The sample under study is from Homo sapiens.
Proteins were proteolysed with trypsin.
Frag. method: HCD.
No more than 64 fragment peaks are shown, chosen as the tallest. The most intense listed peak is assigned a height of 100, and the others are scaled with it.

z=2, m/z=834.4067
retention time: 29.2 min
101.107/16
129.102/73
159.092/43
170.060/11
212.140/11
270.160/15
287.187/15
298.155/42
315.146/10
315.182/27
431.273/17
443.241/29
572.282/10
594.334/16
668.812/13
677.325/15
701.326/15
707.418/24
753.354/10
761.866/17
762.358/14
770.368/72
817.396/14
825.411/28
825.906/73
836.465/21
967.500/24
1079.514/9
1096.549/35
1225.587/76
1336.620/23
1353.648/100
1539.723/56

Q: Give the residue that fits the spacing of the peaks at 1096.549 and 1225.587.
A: The observed gap, 129.038, agrees with the residue mass of glutamate (E), 129.043.

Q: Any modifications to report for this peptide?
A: Nope.

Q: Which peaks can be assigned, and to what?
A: {"431.273": "y_3 +RQK", "594.334": "y_4 +Y", "707.418": "y_5 +L", "836.465": "y_6 +E", "967.500": "y_7 +M", "1096.549": "y_8 +E", "1225.587": "y_9 +E", "1353.648": "y_10 +Q", "677.325": "y_10++", "1539.723": "y_11 +W", "770.368": "y_11++", "315.182": "b_2 +KW", "443.241": "b_3 +Q", "572.282": "b_4 +E", "701.326": "b_5 +E", "129.102": "y_1-H2O", "1079.514": "y_8-NH3", "1336.620": "y_10-NH3", "668.812": "y_10-NH3++", "298.155": "b_2-NH3", "101.107": "a_1", "287.187": "a_2", "825.411": "prec-H2O++", "825.906": "prec-NH3++", "315.146": "internal WQ", "159.092": "imm(W)"}

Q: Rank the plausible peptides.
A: KWQEEMELYRQK [90%]

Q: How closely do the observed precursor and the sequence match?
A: The expected m/z is 834.4141, making the error -8.9 ppm.

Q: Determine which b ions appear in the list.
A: b2, b3, b4 and b5.

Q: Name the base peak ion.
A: You are looking at y_10 at m/z 1353.648, which corresponds to the last 10 residues (QEEMELYRQK), charge 1+.